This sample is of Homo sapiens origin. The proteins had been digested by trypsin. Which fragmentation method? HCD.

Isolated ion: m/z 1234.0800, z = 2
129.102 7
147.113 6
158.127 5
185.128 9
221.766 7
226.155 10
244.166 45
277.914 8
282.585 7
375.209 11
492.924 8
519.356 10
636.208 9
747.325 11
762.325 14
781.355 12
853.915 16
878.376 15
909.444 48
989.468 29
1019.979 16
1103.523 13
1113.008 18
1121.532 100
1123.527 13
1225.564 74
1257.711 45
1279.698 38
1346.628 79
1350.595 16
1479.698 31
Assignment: ALEDFADNIKNDPDKEYNMPK, secure, 99%
PTMs: none
Formula: C107H163N27O38S
Precursor error: +3.3 ppm
Intensity explained: 67%
Cleavages seen: 11 of 20
Protein's organism: Homo sapiens
Residues the ladder does not order: A1-L2, E3-D4, F5-D7, N8-I9, N11-D12, P13-D14, E16-N18
Peaks accounted for: y1 +K (147.113), y2 +P (244.166), y3 +M (375.209), y6 +EYN (781.355), y7 +K (909.444), y9 +PD (1121.532), y11 +ND (1350.595), y17^2 (1019.979), b2 +AL (185.128), b7 (762.325), b9 +NI (989.468), b12 +KND (1346.628), y1-H2O (129.102), y2-H2O (226.155), y9-H2O (1103.523), precursor-NH3^2 (1225.564)